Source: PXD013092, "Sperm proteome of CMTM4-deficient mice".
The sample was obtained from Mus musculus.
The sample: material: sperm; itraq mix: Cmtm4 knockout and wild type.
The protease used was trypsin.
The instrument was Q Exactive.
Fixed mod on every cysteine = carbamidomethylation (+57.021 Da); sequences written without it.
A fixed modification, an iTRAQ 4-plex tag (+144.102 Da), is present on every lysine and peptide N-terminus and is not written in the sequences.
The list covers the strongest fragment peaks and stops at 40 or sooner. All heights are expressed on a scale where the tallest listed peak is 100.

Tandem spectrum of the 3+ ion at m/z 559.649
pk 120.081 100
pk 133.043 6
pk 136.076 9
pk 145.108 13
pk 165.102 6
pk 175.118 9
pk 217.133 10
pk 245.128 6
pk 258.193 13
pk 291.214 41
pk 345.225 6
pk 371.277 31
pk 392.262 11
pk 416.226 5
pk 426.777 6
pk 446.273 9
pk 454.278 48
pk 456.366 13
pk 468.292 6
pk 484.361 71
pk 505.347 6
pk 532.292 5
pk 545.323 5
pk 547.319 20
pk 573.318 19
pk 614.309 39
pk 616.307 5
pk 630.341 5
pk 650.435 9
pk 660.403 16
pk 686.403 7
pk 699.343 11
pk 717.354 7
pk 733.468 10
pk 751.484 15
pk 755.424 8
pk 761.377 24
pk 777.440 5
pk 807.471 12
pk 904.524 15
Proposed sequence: LLLPSTFFCYK (prob. 0.99)
Modified residues: only the fixed ones
Chemical formula: C76[13C]6H125N15[15N]2O18S
Monoisotopic mass: 1675.9251 Da
Matched intensity: 65%
Bonds covered: 7 of 10
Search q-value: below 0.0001
Protein: E3 SUMO-protein ligase RanBP2 (Ranbp2, Q9ERU9)
Protein's organism: Mus musculus
Observed mass: 1675.925 Da
Explained peaks:
pk 120.081 100 Imm-F
pk 133.043 6 Imm-C(cam)
pk 136.076 9 Imm-Y
pk 145.108 13 tag ion
pk 165.102 6 none
pk 175.118 9 none
pk 217.133 10 none
pk 245.128 6 none
pk 258.193 13 b1
pk 291.214 41 y1
pk 345.225 6 none
pk 371.277 31 b2
pk 392.262 11 none
pk 416.226 5 none
pk 426.777 6 none
pk 446.273 9 none
pk 454.278 48 y2
pk 456.366 13 a3
pk 468.292 6 none
pk 484.361 71 b3
pk 505.347 6 none
pk 532.292 5 none
pk 545.323 5 none
pk 547.319 20 none
pk 573.318 19 none
pk 614.309 39 y3
pk 616.307 5 none
pk 630.341 5 none
pk 650.435 9 b5-H2O
pk 660.403 16 none
pk 686.403 7 none
pk 699.343 11 none
pk 717.354 7 none
pk 733.468 10 none
pk 751.484 15 b6-H2O
pk 755.424 8 none
pk 761.377 24 y4
pk 777.440 5 none
pk 807.471 12 none
pk 904.524 15 none